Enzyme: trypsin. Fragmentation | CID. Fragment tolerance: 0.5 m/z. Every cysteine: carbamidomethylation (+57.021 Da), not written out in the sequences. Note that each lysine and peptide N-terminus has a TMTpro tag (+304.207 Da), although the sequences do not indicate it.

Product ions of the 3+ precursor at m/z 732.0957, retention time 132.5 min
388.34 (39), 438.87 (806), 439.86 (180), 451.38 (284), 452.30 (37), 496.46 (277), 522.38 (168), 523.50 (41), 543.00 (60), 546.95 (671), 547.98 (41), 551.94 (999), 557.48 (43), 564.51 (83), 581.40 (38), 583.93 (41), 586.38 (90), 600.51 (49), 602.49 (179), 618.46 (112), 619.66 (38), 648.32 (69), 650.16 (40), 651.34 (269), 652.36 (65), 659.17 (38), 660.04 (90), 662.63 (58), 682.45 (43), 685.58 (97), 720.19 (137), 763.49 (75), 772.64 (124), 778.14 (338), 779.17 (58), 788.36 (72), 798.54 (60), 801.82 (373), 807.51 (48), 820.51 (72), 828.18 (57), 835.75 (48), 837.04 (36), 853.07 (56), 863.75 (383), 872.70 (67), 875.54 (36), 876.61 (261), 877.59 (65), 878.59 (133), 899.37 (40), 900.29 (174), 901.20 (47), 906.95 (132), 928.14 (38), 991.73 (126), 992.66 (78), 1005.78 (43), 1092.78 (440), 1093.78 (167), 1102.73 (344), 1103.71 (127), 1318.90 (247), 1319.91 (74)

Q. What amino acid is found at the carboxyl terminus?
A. It is lysine (K).

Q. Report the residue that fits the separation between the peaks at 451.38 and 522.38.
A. The spacing comes out at 71.00. That corresponds to alanine (A), residue mass 71.04.

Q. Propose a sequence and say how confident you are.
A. ELALFLTPEPGAEAK [almost certain, 99%]

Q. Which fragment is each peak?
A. y8^2 = 551.94 | y6^2 = 438.87 | b7^2 = 546.95 | b7 = 1092.78 | b14-18^2 = 863.75 | y8 = 1102.73 | y1 = 451.38 | b6^2 = 496.46 | y6 = 876.61 | b9 = 1318.90 | y9^2 = 602.49 | y2 = 522.38 | b7 M+1 = 1093.78 | b5 = 878.59 | y8 M+1 = 1103.71 | b6 = 991.73 | b12^2 = 772.64 | b3 = 618.46 | b9^2 = 660.04 | b8-18^2 = 586.38 | b6 M+1 = 992.66 | b12-18^2 = 763.49 | b9 M+1 = 1319.91 | y6 M+1 = 877.59 | b13-18^2 = 828.18 | b3-18 = 600.51 | y2 M+1 = 523.50 | y10^2 = 659.17 | y1 M+1 = 452.30 | b13^2 = 837.04